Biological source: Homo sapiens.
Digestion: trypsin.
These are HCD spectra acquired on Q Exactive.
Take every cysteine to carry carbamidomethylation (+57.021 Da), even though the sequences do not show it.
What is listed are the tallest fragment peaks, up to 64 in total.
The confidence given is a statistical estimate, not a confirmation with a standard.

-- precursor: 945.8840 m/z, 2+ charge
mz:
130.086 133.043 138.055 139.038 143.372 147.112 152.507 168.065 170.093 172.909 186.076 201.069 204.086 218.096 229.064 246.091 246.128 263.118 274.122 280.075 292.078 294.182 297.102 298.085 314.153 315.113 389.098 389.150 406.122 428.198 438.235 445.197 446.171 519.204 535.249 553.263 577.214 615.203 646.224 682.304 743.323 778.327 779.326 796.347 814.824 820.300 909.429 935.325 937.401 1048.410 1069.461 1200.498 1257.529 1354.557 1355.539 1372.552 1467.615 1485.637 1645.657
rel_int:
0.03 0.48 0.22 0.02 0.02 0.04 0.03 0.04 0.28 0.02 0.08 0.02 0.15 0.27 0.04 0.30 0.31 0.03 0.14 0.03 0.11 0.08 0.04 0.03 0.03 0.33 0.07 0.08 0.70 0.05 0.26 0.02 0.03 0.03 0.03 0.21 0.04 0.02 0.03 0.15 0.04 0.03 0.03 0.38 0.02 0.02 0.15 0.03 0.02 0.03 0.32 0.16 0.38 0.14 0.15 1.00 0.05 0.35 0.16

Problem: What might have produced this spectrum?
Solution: NMCLN(deam)GMCINEDGSFK
ID confidence: confident, 99%

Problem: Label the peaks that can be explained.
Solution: 130.086: y1-17 | 133.043: imm(C(cam)) | 147.112: y1 | 218.096: a2 | 229.064: b2-17 | 246.091: b2 | 246.128: int(CL-28) | 274.122: int(CL) | 292.078: int(MC) | 294.182: y2 | 389.098: b3-17 | 389.150: int(CLN(deam)) | 406.122: b3 | 438.235: y4 | 446.171: int(CLN(deam)G) | 519.204: b4 | 535.249: y5-18 | 553.263: y5 | 682.304: y6 | 743.323: y13(2+) | 779.326: y7-17 | 796.347: y7 | 814.824: y14-17(2+) | 909.429: y8 | 1069.461: y9 | 1200.498: y10 | 1257.529: y11 | 1355.539: y12-17 | 1372.552: y12 | 1467.615: y13-18 | 1485.637: y13 | 1645.657: y14

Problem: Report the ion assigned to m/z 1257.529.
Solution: It is y11 at m/z 1257.529: the last 11 residues (GMCINEDGSFK), charge 1+.